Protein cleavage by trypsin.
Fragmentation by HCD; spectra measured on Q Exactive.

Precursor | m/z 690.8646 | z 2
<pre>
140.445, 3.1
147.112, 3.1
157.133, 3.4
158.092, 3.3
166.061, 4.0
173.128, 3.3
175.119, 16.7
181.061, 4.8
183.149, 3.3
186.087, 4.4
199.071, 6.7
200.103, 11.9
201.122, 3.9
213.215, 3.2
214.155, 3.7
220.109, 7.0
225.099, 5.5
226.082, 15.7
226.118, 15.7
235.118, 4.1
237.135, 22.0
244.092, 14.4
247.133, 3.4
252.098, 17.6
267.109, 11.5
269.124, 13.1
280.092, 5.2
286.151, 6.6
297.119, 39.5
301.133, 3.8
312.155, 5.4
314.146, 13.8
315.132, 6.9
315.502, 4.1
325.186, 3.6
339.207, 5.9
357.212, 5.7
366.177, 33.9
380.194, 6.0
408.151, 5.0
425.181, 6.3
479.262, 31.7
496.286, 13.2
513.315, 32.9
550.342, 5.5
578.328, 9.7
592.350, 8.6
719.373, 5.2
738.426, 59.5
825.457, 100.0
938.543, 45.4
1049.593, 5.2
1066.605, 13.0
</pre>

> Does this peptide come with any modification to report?
No, there is none to report.

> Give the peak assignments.
- y7, 825.457
- y6, 738.426
- y8, 938.543
- b3-H2O, 297.119
- y4, 513.315
- y1, 175.119
- b2-H2O, 226.082
- internal PQ, 226.118
- b2, 244.092
- internal NAQ, 314.146
- y4-NH3, 496.286
- y9, 1066.605
- internal AQ, 200.103
- b3, 315.132
- y2-NH3, 286.151
- b4-H2O, 425.181
- internal NA, 186.087
- internal IS, 201.122
- internal IS-CO, 173.128
- y1-NH3, 158.092

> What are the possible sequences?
{"ENAQISPQPLQR": "confident"}